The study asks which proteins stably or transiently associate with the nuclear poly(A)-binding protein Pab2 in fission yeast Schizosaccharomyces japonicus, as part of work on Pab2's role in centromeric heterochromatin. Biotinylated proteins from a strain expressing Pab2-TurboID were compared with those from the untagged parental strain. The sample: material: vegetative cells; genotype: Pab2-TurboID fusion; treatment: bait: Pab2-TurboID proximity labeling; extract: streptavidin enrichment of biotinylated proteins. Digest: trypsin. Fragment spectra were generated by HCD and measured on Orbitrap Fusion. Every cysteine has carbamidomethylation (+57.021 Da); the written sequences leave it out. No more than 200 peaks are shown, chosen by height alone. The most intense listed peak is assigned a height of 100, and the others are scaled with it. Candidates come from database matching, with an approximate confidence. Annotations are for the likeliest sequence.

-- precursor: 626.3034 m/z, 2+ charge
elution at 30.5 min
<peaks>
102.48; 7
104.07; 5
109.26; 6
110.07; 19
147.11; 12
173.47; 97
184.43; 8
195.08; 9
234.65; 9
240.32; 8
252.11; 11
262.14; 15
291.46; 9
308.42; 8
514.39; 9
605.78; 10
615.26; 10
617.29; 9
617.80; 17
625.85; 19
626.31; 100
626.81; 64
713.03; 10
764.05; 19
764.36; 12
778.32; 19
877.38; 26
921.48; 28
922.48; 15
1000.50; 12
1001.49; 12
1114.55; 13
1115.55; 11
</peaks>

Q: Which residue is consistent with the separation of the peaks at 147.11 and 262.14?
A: A gap of 115.03 fits aspartate (D), residue mass 115.03.

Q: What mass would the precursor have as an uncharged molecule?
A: 1250.592 Da, the result of (m/z minus 1.00728) times 2.

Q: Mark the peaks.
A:
110.07 imm. H
147.11 y1
252.11 b2
262.14 y2
615.26 b5
617.29 prec-H2O++
617.80 prec-NH3++
778.32 b6
877.38 b7
1000.50 y8
1001.49 y8 isotope
1114.55 y9
1115.55 y9 isotope

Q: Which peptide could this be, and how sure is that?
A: HNTDFYVIDK
Conf.: secure

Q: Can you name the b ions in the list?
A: b2, b5, b6 and b7.

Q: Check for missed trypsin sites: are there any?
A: Missed sites: 0.